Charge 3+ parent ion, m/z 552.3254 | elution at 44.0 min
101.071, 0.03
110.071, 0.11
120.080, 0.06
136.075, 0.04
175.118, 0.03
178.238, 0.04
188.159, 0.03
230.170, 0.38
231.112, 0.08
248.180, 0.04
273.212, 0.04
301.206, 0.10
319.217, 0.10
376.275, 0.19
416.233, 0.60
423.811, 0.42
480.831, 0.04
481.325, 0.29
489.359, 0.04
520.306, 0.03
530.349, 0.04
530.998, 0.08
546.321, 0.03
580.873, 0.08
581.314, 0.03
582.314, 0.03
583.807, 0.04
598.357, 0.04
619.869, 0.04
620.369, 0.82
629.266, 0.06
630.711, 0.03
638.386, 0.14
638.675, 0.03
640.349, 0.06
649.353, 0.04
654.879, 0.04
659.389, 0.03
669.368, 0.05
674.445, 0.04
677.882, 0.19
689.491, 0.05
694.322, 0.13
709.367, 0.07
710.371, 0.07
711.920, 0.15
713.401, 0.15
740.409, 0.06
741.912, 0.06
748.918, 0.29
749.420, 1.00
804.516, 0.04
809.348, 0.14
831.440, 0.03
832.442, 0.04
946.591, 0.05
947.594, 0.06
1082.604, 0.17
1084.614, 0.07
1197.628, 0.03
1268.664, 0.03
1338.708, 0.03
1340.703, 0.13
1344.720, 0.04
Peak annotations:
376.275: y1
489.359: y2
423.811: y3++
481.325: y4++
620.369: y6++
677.882: y7++
301.206: b1
416.233: b2
694.322: b4
809.348: b5
583.807: b6++
640.349: b7++
669.368: y7-NH3++
273.212: a1
546.321: p-H2O+++
136.075: imm. Y
230.170: whole tag
Proposed peptides:
- [TMT6plex]-AN[Deamidated]YDDK[TMT6plex]LK[TMT6plex], 0.99
Modifications: a TMT 6/10/11-plex tag on the N-terminus, deamidation on N2, a TMT 6/10/11-plex tag on K6 and a TMT 6/10/11-plex tag on K8
Molecular formula: C66[13C]12H126N13[15N]3O22
Calculated mass: 1653.9546 Da
Precursor error: -0.2 ppm
Explained intensity: 47%
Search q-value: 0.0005
Species: Felis catus
Neutral mass: 1653.954 Da
Order not shown by the fragments: Y3-D4

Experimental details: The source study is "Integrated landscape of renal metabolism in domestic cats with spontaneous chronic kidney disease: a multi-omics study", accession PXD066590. The sample comes from Felis catus. Recorded for this sample: material: kidney cortex. Proteins were proteolysed with trypsin. The spectra were recorded on Orbitrap Fusion Lumos.